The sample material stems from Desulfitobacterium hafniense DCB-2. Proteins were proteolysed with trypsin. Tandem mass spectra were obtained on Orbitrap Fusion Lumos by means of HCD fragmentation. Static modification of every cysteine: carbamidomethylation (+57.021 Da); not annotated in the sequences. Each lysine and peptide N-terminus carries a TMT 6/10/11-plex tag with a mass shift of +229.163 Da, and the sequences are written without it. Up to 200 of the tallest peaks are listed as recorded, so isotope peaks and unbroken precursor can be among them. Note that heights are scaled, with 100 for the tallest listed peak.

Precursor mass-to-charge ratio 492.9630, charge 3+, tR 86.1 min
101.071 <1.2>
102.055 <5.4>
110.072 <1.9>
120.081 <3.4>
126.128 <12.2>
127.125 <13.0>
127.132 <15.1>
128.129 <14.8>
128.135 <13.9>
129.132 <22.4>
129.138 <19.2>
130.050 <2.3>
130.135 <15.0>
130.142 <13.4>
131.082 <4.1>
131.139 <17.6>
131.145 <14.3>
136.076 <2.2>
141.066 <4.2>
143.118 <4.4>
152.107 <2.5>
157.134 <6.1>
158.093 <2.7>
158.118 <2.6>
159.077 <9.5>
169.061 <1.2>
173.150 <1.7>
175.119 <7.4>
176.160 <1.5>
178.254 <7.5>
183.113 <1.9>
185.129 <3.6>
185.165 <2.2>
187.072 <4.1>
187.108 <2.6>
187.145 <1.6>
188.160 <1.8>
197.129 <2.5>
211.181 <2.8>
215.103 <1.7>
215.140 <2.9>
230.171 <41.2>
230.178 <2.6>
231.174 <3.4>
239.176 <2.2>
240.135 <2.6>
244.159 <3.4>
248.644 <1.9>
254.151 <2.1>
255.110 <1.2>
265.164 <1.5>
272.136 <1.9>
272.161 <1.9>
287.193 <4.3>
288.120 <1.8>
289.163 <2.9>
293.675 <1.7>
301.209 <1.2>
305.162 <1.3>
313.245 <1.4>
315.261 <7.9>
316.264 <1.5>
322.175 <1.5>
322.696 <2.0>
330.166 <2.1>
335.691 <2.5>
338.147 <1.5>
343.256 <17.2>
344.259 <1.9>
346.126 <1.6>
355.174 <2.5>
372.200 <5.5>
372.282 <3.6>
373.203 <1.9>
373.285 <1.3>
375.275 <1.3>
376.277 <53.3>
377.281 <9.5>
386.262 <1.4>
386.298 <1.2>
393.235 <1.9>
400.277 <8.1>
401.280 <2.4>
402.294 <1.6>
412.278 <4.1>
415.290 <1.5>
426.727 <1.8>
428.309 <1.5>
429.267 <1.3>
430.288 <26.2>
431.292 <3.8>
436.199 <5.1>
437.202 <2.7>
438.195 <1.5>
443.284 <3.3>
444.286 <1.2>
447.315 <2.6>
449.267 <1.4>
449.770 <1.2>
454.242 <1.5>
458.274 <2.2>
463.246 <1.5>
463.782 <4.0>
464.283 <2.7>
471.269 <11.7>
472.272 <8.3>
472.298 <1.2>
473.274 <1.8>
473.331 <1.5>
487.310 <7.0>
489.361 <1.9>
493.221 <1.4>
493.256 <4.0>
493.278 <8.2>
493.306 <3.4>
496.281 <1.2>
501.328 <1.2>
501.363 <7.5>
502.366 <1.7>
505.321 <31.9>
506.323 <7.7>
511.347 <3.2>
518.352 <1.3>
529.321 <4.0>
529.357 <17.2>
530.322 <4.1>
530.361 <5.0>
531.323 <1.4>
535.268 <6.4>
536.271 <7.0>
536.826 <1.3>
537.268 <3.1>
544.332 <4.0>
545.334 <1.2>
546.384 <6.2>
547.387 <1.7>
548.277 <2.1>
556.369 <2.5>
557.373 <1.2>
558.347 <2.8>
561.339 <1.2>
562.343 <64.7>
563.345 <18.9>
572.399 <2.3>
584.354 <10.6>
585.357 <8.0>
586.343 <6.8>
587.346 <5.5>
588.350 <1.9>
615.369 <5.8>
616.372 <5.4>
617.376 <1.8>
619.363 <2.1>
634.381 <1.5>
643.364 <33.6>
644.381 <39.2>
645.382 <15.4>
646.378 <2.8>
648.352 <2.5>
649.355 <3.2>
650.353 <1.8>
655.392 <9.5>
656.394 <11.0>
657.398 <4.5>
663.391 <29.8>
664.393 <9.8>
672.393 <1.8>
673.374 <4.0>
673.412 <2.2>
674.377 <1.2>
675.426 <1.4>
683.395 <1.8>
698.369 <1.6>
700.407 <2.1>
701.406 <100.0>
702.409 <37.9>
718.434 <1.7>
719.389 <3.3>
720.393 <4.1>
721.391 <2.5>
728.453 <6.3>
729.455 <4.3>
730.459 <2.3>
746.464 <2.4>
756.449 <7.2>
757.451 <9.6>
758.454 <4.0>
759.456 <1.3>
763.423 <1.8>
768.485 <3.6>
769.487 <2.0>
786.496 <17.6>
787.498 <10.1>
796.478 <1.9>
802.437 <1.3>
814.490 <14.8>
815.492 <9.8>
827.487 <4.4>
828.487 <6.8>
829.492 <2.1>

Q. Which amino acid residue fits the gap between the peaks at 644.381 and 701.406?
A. gap=57.025; residue=glycine (G); residue mass=57.021

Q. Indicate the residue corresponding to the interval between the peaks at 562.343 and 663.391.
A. The difference is 101.048, which corresponds to threonine (T), residue mass 101.048.

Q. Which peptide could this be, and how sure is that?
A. ISVDGLTGEK (firm, 99%)

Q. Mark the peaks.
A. 102.06 -> imm(E); 126.13 -> tag reporter; 127.13 -> tag reporter; 127.13 -> tag reporter; 128.13 -> tag reporter; 128.14 -> tag reporter; 129.13 -> tag reporter; 129.14 -> tag reporter; 130.14 -> tag reporter; 130.14 -> tag reporter; 131.08 -> int(TG-CO); 131.14 -> tag reporter; 131.15 -> tag reporter; 141.07 -> int(TG-H2O); 159.08 -> int(TG); 169.06 -> int(GE-H2O); 187.07 -> int(GE); 187.11 -> int(SV); 187.15 -> int(LT-CO); 197.13 -> int(LT-H2O); 215.10 -> int(VD); 215.14 -> int(LT); 230.17 -> tag ion; 231.17 -> tag ion isotope; 244.16 -> y2-H2O++; 254.15 -> int(GLT-H2O); 272.16 -> int(GLT); 288.12 -> int(TGE); 315.26 -> a1; 316.26 -> a1 isotope; 343.26 -> b1; 344.26 -> b1 isotope; 376.28 -> y1; 377.28 -> y1 isotope; 402.29 -> a2; 412.28 -> b2-H2O; 430.29 -> b2; 431.29 -> b2 isotope; 487.31 -> y2-H2O; 501.36 -> a3; 502.37 -> a3 isotope; 505.32 -> y2; 506.32 -> y2 isotope; 511.35 -> b3-H2O; 529.36 -> b3; 530.36 -> b3 isotope; 544.33 -> y3-H2O; 545.33 -> y3-H2O isotope; 562.34 -> y3; 563.35 -> y3 isotope; 644.38 -> b4; 645.38 -> y4-H2O; 663.39 -> y4; 664.39 -> y4 isotope; 673.41 -> a5; 683.40 -> b5-H2O; 701.41 -> b5; 702.41 -> b5 isotope; 786.50 -> a6; 787.50 -> a6 isotope; 796.48 -> b6-H2O; 814.49 -> b6; 815.49 -> b6 isotope